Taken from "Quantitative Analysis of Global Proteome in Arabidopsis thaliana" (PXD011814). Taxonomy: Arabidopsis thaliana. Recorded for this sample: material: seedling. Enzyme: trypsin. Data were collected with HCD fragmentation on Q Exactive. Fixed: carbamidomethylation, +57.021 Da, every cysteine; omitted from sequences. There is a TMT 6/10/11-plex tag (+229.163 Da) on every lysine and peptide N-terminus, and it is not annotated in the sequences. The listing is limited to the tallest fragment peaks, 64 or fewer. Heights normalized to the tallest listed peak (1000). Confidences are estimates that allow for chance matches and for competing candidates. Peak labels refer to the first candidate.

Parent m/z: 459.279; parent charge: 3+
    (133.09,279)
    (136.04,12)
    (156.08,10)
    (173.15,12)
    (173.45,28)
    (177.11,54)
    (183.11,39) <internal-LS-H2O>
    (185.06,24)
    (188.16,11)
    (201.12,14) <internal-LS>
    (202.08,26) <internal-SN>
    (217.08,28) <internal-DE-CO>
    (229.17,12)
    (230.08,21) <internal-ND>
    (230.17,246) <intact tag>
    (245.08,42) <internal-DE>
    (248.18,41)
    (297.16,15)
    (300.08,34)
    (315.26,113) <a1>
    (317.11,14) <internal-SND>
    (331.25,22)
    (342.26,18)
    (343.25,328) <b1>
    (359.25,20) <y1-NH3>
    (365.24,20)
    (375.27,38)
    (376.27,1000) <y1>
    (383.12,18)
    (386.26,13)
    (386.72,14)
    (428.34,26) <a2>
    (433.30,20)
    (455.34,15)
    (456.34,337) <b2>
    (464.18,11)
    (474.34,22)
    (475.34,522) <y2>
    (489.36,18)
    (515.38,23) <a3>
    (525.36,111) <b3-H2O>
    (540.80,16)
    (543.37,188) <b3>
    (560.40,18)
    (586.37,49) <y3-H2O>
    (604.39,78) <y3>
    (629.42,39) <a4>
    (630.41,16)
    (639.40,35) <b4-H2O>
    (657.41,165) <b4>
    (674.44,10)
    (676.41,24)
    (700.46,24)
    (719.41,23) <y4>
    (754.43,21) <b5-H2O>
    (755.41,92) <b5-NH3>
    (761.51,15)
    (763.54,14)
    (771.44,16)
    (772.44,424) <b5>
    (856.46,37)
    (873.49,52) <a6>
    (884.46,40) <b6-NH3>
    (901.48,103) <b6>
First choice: ILSNDEVK
Est. probability: 99%
Formula: C55[13C]8H108N12[15N]2O19
Theoretical neutral mass: 1374.8124 Da
Cleavages seen: 7 of 7
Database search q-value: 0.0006
Residues whose order the peaks leave open: none